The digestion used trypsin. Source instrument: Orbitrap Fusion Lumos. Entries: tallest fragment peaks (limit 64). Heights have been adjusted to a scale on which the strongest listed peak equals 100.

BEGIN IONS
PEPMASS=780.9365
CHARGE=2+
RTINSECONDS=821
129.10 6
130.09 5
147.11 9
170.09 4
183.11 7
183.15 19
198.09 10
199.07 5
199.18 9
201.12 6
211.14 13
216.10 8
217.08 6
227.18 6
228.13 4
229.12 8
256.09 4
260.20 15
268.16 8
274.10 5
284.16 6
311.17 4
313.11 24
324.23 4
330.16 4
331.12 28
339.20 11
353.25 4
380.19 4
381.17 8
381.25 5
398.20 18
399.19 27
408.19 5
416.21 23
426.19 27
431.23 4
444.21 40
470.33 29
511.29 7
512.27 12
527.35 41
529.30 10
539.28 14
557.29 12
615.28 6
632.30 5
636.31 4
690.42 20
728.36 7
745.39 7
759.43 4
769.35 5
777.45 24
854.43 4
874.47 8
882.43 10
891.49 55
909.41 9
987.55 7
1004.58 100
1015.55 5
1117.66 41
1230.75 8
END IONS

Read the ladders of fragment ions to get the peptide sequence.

The precursor appears at m/z 780.9365 with charge 2+; its neutral mass is 1559.858 Da.

y series, read from the C-terminus, starting from water plus a proton (19.018):
y1 147.11: +128.09 = K
y2 260.20: +113.09 = L/I
y4 470.33: +210.13 = maybe L/I + P; order not shown
y5 527.35: +57.02 = G
y6 690.42: +163.07 = Y
y7 777.45: +87.03 = S
y8 891.49: +114.04 = N
y9 1004.58: +113.09 = L/I
y10 1117.66: +113.08 = L/I
y11 1230.75: +113.09 = L/I
Remaining mass between the last y ion and MH+: 330.12 = a gap, left open

b ladder as read from the N-terminus, with a proton (1.007) as the base:
b 216.10: +215.09 = maybe N + T, or Q + S; order not shown
b 331.12: +115.02 = D
b 444.21: +113.09 = L/I
b 557.29: +113.08 = L/I

The steps fix <gap 215.09>DLLLNSYG<gap 210.13>LK, where a mass stands for residues that they leave open. Any L could be I.

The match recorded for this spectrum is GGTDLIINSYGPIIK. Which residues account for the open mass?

GGT accounts for the 215.09 gap (calc. 215.091).
PI accounts for the 210.13 gap (calc. 210.137).
Calculated mass 1559.856 Da; observed 1559.858 Da.

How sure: 0.99
Peak identities:
* 1004.58 = y9
* 891.49 = y8
* 1117.66 = y10
* 527.35 = y5
* 444.21 = b5
* 470.33 = y4
* 331.12 = b4
* 426.19 = b5-H2O
* 313.11 = b4-H2O
* 777.45 = y7
* 416.21 = a5
* 690.42 = y6
* 183.15 = internal PI-CO
* 260.20 = y2
* 539.28 = b6-H2O
* 211.14 = internal PI
* 557.29 = b6
* 198.09 = b3-H2O
* 529.30 = a6
* 199.18 = internal LI-CO
* 147.11 = y1
* 216.10 = b3
* 268.16 = internal GPI
* 874.47 = y8-NH3
* 1230.75 = y11
* 229.12 = internal DL
* 987.55 = y9-NH3
* 227.18 = internal LI
* 201.12 = internal DL-CO
* 129.10 = y1-H2O
* 217.08 = internal TD
* 199.07 = internal TD-H2O
* 130.09 = y1-NH3
* 274.10 = internal GTD
* 381.25 = internal GPII
* 324.23 = internal PII
* 854.43 = b9-NH3
* 256.09 = internal GTD-H2O
* 431.23 = internal YGPI
* 330.16 = internal TDL
* 228.13 = internal IN